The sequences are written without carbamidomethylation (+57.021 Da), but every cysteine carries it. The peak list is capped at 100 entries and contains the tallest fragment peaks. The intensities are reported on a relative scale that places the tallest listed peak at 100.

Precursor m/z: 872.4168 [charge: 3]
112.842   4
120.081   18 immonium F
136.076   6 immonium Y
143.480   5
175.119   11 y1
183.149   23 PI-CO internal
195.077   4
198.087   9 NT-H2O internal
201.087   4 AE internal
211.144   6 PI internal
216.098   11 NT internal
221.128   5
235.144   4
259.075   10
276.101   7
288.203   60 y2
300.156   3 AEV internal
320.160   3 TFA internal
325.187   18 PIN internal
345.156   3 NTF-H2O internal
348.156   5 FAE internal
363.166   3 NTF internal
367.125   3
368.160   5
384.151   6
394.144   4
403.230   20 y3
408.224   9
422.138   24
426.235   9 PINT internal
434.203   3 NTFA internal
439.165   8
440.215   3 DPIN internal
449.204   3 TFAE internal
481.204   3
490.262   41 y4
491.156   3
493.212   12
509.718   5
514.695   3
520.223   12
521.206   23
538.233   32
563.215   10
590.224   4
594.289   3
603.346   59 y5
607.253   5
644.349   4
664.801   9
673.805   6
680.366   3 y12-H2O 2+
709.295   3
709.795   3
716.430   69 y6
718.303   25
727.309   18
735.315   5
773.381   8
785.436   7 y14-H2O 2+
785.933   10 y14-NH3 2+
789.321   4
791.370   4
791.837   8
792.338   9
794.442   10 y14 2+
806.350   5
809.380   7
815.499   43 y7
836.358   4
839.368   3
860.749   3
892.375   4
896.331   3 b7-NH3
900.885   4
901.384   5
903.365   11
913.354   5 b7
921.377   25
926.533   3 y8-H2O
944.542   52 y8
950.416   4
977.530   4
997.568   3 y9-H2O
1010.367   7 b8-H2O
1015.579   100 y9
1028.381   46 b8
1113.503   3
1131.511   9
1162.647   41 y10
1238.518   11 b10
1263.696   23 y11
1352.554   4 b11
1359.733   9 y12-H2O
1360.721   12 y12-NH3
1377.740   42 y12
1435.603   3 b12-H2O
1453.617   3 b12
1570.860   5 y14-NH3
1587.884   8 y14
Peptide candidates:
1. QM(+31.99)YVCQADPINTFAEVLISDLR | leaning
Neutral mass: 2614.229 Da

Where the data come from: Material from Caenorhabditis elegans was analysed. The study asks how the C. elegans dosage compensation condensin IDC is recruited to the X chromosomes and identifies SDC-3 as an adaptor binding the DPY-27 elbow. Purified recombinant condensin IDC subcomplexes and SDC-3 fragments were cross-linked with BS3 and analysed by cross-linking mass spectrometry to support cryo-EM structural modelling. The sample: treatment: BS3 cross-linking; dose: 0.5 mM BS3; extract: in-gel trypsin digest of cross-linked bands. Proteins were proteolysed with trypsin. The spectra were recorded on Orbitrap Ascend.